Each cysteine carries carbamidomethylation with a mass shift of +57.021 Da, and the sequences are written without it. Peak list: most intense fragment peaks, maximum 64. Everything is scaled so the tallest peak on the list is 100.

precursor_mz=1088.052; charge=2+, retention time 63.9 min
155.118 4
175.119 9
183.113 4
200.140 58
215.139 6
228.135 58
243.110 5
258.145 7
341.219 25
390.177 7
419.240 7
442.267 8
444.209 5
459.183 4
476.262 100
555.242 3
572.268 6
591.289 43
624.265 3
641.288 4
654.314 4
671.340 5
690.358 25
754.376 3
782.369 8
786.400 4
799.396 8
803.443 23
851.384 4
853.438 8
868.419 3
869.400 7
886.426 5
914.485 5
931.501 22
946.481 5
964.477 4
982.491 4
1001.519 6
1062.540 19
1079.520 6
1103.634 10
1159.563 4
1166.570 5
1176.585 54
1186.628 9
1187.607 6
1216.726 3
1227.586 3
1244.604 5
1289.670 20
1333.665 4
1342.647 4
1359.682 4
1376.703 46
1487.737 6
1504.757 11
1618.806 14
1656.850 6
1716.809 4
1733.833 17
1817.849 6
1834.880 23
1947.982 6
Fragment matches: y1 175.119; y3 419.240; y4 476.262; y5 591.289; y6 690.358; y7 803.443; y8 931.501; y9 1062.540; y10 1176.585; y11 1289.670; y12 1376.703; y13 1504.757; y14 1618.806; y15 1733.833; y16 1834.880; b2 228.135; b3 341.219; b4 442.267; b6 671.340; b7 799.396; b8 886.426; b11 1244.604; y10-NH3 1159.563; y12-NH3 1359.682; y13-NH3 1487.737; y15-NH3 1716.809; y16-NH3 1817.849; b6-NH3 654.314; b7-NH3 782.369; b8-H2O 868.419; b8-NH3 869.400; b9-NH3 982.491; a2 200.140; internal LT 215.139; internal NQ 243.110; internal LTDN 444.209; internal TDNQ 459.183
Proposed sequence: NILTDNQSINMQLVDGPFR
Confidence in the match: secure
Modifications: none
Monoisotopic mass: 2174.0790 Da
Cleavages seen: 16 of 18
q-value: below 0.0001
From protein: Photorhabdus luminescens subsp. laumondii TTO1 complete genome segment 12/17 (plu3377, Q7N1U2)
Position in protein: 66-84
Species: Photorhabdus laumondii
Residues whose order the peaks leave open: N1-I2, P17-F18

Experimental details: The origin of the sample is Photorhabdus laumondii. Protease used: trypsin. Instrument of acquisition: Q Exactive.